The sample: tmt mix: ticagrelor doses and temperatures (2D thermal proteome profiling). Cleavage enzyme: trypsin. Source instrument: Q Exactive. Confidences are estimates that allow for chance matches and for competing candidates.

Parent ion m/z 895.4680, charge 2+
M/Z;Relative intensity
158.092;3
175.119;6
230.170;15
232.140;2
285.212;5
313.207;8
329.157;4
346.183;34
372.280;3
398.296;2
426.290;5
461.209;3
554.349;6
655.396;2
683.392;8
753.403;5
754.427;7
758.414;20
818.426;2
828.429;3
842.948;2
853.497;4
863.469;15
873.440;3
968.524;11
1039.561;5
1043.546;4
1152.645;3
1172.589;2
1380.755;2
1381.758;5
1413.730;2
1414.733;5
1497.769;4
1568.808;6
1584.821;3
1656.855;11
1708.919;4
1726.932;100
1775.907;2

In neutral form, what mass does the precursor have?
By the relation M = (m/z − 1.00728) × 2, M is 1788.921 Da.

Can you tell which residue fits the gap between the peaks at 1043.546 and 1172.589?
The spacing comes out at 129.043. That corresponds to glutamate (E), residue mass 129.043.

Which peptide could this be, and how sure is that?
(tmt)-M(ox)LQEAVDALIDNGR
Assignment confidence: very strong, 99%
Competing matches: none close

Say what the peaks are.
y1-NH3 158.092
y1 175.119
cleaved tag 230.170
y2 232.140
y3-NH3 329.157
y3 346.183
b2-CH4SO 426.290
y4 461.209
b3-CH4SO 554.349
b4-CH4SO 683.392
b5-CH4SO 754.427
y7 758.414
b5 818.426
b6-CH4SO 853.497
prec-CH4SO++ 863.469
y8 873.440
b7-CH4SO 968.524
b8-CH4SO 1039.561
y10 1043.546
b9-CH4SO 1152.645
y11 1172.589
b11-CH4SO 1380.755
y13 1413.730

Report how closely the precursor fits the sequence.
Theoretical m/z 895.4694; mass error -1.6 ppm.

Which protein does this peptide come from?
DNA-directed RNA polymerase subunit beta' (rpoC, P0C1T4), residues 287 to 300; it is shared, with other genes numbering 1.

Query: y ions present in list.
y1, y2, y3, y4, y7, y8, y10, y11 and y13.

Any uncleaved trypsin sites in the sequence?
None were missed.